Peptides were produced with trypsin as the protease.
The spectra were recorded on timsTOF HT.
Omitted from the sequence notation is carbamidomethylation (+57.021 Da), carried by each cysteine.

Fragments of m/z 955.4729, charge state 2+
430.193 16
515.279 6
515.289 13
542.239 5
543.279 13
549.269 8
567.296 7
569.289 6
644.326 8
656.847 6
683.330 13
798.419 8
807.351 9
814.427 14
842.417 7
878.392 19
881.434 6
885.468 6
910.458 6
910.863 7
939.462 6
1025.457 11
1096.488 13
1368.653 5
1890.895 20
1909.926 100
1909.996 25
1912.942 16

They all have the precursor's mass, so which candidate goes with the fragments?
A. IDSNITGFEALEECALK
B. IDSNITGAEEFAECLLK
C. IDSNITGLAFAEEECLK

Select C (IDSNITGLAFAEEECLK).

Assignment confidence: confident
Peak identities:
parent: 1909.926
y7: 878.392
b4: 430.193
b8: 814.427
b5: 543.279
b7-H2O: 683.330
y9: 1096.488
y8: 1025.457
y6: 807.351
y4: 549.269
b6: 644.326
a5: 515.279
b9: 885.468